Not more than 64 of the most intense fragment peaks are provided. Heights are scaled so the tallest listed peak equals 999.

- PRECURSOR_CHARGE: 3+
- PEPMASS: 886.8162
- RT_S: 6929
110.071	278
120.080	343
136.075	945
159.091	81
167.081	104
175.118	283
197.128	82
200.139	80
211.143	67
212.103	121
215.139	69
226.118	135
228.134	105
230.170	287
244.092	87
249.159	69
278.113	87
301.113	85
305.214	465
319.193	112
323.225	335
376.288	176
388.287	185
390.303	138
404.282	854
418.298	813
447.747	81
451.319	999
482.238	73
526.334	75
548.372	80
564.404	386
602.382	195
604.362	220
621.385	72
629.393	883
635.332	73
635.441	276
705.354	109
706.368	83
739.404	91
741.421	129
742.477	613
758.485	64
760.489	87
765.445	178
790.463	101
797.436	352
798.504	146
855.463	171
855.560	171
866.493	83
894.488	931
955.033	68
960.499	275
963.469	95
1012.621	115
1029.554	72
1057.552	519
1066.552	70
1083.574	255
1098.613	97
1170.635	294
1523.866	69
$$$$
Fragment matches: imm. Y (136.08) | GDQ internal (301.11) | intact tag (305.21) | a1 (390.30) | b1 (418.30) | y1 (451.32) | y2 (564.40) | b3 (602.38) | y3 (635.44) | b4 (765.45) | y4 (798.50) | a5 (866.49) | b5 (894.49) | a6 (1029.55) | b6 (1057.55) | y7 (1098.61) | b7 (1170.64)
Putative IDs:
1. [+304.2071]-LPSYEYLYNLGDQYALK[+304.2071] - near certain
Formula: C113[13C]14H190N22[15N]4O35
Calculated mass: 2657.4238 Da
Precursor error: +1.1 ppm
Bond coverage: 11 of 16
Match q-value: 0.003
Protein: Dolichyl-diphosphooligosaccharide--protein glycosyltransferase subunit 1 (Rpn1, Q91YQ5)
Residues: 337-353
Taxon: Mus musculus
Cleavage: one end was not made by the enzyme

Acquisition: Source species: Mus musculus. Sample details: material: chondrocytes; extract: total protein (unenriched); fraction: 01. The proteins were cleaved with trypsin. Spectrometer: Orbitrap Fusion Lumos.